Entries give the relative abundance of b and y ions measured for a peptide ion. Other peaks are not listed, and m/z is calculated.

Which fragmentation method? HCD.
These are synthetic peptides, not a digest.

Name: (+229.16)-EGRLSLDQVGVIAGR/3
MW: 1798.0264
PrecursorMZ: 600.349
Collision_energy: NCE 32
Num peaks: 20
175.119 10 y1
232.140 2 y2
286.671 4 b3^2
303.178 4 y3
359.213 2 b1
416.262 5 y4
500.785 100 b7^2
515.330 3 y5
564.814 11 b8^2
572.352 22 y6
614.356 9 y12^2
642.859 14 b10^2
671.420 8 y7
692.393 21 b11^2
720.918 6 y14^2
748.935 12 b12^2
784.454 6 b13^2
799.478 33 y8
812.965 7 b14^2
914.505 2 y9

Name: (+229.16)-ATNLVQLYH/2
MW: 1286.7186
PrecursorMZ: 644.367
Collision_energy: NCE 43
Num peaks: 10
156.077 83 y1
301.207 9 b1
319.140 12 y2
402.255 10 b2
432.224 1 y3
516.298 77 b3
629.382 100 b4
728.450 57 b5
856.509 36 b6
969.593 3 b7

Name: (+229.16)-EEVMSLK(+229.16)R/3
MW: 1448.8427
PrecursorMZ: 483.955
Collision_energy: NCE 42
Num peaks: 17
175.119 89 y1
266.692 3 y2^2
323.234 3 y3^2
359.213 37 b1
366.750 6 y4^2
432.270 4 y5^2
481.805 13 y6^2
488.255 100 b2
532.377 3 y2
546.326 11 y7^2
587.324 60 b3
718.364 19 b4
732.493 5 y4
805.396 14 b5
863.533 4 y5
918.480 4 b6
1091.644 2 y7

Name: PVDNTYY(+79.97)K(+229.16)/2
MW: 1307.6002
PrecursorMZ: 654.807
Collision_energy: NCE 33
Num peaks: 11
197.128 56 b2
312.155 66 b3
376.276 68 y1
426.198 20 b4
527.246 13 b5
619.305 100 y2
782.369 97 y3
883.416 46 y4
997.459 25 y5
1112.486 70 y6
1211.555 14 y7

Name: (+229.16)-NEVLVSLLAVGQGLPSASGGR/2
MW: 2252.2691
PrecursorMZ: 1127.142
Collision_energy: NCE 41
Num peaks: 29
175.119 9 y1
289.162 3 y3
344.213 23 b1
376.194 5 y4
447.231 5 y5
473.256 100 b2
534.263 2 y6
572.324 83 b3
631.316 24 y7
685.408 72 b4
744.400 4 y8
784.477 33 b5
801.421 11 y9
871.509 30 b6
929.480 4 y10
984.593 12 b7
986.501 22 y11
1085.570 13 y12
1097.677 11 b8
1156.607 19 y13
1168.714 8 b9
1267.782 1 b10
1269.691 16 y14
1382.775 10 y15
1469.807 26 y16
1568.875 17 y17
1681.960 12 y18
1781.028 5 y19
1910.071 2 y20

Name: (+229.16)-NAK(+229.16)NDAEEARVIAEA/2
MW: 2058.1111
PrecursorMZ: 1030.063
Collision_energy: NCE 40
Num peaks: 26
219.098 4 y2
290.135 3 y3
344.213 50 b1
415.250 20 b2
601.333 29 b7^2
658.388 31 y6
665.854 45 b8^2
701.372 26 b9^2
729.425 86 y7
772.508 15 b3
779.423 20 b10^2
822.941 4 y13^2
828.957 9 b11^2
858.468 35 y8
885.499 4 b12^2
886.551 10 b4
985.539 6 b14^2
987.511 27 y9
1001.578 53 b5
1058.548 100 y10
1072.615 4 b6
1173.575 17 y11
1201.658 11 b7
1287.618 10 y12
1330.700 13 b8
1401.737 9 b9

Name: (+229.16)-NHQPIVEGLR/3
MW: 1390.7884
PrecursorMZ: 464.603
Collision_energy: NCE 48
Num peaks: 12
175.119 34 y1
241.140 25 b2^2
288.203 2 y2
305.169 15 b3^2
344.213 100 b1
345.224 32 y3
474.267 6 y4
481.272 26 b2
573.336 11 y5
609.331 4 b3
686.420 5 y6
783.472 5 y7

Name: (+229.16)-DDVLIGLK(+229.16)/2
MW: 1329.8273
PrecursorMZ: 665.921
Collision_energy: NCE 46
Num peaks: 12
345.197 16 b1
376.276 18 y1
460.224 100 b2
489.360 6 y2
546.381 18 y3
559.292 41 b3
659.465 7 y4
672.377 29 b4
772.549 3 y5
785.461 5 b5
842.482 5 b6
871.618 1 y6

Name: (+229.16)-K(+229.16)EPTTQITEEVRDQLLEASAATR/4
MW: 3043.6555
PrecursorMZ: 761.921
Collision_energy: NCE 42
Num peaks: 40
175.119 97 y1
276.167 6 y2
294.218 21 b1^2
347.204 8 y3
358.739 82 b2^2
407.265 9 b3^2
418.241 11 y4
457.789 36 b4^2
505.273 17 y5
508.313 35 b5^2
572.342 100 b6^2
576.310 79 y6
587.428 22 b1
624.359 6 b12^3
628.884 37 b7^2
662.702 13 b13^3
679.408 23 b8^2
705.353 43 y7
715.392 89 y13^2
743.083 26 b15^3
743.930 26 b9^2
779.913 22 y14^2
780.777 19 b16^3
808.451 38 b10^2
818.437 51 y8
823.792 26 b17^3
844.434 14 y15^2
857.985 8 b11^2
876.481 8 b19^3
894.958 34 y16^2
931.521 23 y9
951.500 26 y17^2
957.522 10 b22^3
1015.529 11 y18^2
1059.579 24 y10
1066.053 8 y19^2
1143.677 11 b6
1165.103 36 y21^2
1174.606 18 y11
1235.184 8 b17^2

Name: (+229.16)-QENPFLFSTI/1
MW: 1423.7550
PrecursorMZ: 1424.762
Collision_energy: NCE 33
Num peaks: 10
358.229 27 b1
487.271 44 b2
601.314 100 b3
698.367 23 b4
824.455 5 y7
845.435 81 b5
958.520 72 b6
1105.588 33 b7
1192.620 14 b8
1293.668 5 b9

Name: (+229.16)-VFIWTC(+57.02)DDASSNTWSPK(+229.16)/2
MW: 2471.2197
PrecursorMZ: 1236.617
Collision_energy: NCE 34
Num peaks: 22
329.239 31 b1
376.276 14 y1
473.328 100 y2
476.307 46 b2
560.361 38 y3
589.391 53 b3
746.440 11 y4
775.470 19 b4
847.488 10 y5
876.518 11 b5
961.530 4 y6
1048.562 5 y7
1135.594 6 y8
1151.576 11 b7
1206.632 13 y9
1266.603 12 b8
1321.659 6 y10
1337.640 8 b9
1596.716 4 y12
1697.764 6 y13
1726.794 4 b13
1883.843 3 y14

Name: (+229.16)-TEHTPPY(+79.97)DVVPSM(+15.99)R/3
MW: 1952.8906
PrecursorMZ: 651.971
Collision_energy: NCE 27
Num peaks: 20
175.119 2 y1
299.163 2 b3^2
349.687 5 b4^2
398.214 1 b5^2
460.260 2 b2
506.239 12 y4
568.255 3 b7^2
580.246 4 y9^2
605.308 3 y5
625.768 7 b8^2
628.773 100 y10^2
675.302 9 b9^2
679.297 4 y11^2
698.367 42 b4
704.376 2 y6
724.837 6 b10^2
819.403 1 y7
1062.433 1 y8
1159.485 2 y9
1256.538 2 y10

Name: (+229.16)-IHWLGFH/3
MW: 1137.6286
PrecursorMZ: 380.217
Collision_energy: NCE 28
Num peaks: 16
156.077 76 y1
240.660 16 b2^2
303.145 13 y2
330.169 3 y5^2
333.700 28 b3^2
343.254 58 b1
360.167 34 y3
390.242 6 b4^2
398.698 4 y6^2
418.753 20 b5^2
473.251 37 y4
480.313 100 b2
492.287 1 b6^2
659.330 8 y5
666.393 5 b3
836.498 2 b5

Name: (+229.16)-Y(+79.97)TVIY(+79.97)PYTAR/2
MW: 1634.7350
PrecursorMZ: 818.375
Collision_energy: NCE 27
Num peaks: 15
175.119 68 y1
246.156 45 y2
347.204 26 y3
473.200 32 b1
574.248 20 b2
607.320 87 y5
673.316 23 b3
786.400 100 b4
850.349 76 y6
963.434 20 y7
1029.430 66 b5
1062.502 19 y8
1163.550 17 y9
1289.546 13 b7
1461.631 11 b9